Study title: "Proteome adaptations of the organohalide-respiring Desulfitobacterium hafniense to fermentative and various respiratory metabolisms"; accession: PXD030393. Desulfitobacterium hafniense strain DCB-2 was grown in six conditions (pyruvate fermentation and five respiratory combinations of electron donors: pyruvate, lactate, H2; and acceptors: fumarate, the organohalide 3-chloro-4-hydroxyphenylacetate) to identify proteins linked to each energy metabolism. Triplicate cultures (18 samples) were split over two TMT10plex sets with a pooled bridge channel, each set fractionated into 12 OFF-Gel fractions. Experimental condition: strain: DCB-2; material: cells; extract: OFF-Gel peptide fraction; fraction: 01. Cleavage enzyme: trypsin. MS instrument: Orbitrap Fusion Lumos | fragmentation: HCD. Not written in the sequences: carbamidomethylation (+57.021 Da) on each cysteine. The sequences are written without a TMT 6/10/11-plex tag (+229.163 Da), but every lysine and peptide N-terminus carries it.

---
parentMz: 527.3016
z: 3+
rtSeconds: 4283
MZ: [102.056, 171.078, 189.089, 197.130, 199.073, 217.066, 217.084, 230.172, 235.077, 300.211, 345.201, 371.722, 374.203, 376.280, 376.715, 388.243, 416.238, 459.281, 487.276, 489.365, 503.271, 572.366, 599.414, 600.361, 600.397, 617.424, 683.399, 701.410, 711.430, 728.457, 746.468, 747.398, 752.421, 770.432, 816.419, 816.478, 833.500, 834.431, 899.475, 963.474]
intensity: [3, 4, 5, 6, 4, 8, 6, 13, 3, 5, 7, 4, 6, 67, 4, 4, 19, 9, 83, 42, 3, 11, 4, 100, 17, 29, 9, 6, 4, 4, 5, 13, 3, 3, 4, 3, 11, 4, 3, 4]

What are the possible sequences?
DAALM[Oxidation]SEQIK
Conf.: 0.99

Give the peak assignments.
| m/z | ion |
|---|---|
| 376.28 | y1 +K |
| 489.37 | y2 +I |
| 617.42 | y3 +Q |
| 746.47 | y4 +E |
| 833.50 | y5 +S |
| 345.20 | b1 +D |
| 416.24 | b2 +A |
| 487.28 | b3 +A |
| 600.36 | b4 +L |
| 747.40 | b5 +M[Oxidation] |
| 834.43 | b6 +S |
| 963.47 | b7 +E |
| 599.41 | y3-H2O |
| 600.40 | y3-NH3 |
| 728.46 | y4-H2O |
| 816.48 | y5-NH3 |
| 683.40 | b5-CH4SO |
| 770.43 | b6-CH4SO |
| 816.42 | b6-H2O |
| 899.48 | b7-CH4SO |
| 388.24 | a2 |
| 459.28 | a3 |
| 572.37 | a4 |
| 189.09 | internal SE-CO |
| 199.07 | internal SE-H2O |
| 217.07 | internal M[Oxidation]S-H2O |
| 217.08 | internal SE |
| 235.08 | internal M[Oxidation]S |
| 102.06 | imm. E |
| 230.17 | intact tag |

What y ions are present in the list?
y1, y2, y3, y4 and y5.

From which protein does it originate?
Methyl-accepting chemotaxis sensory transducer (Dhaf_2177, B8FSK0), residues 156 to 165.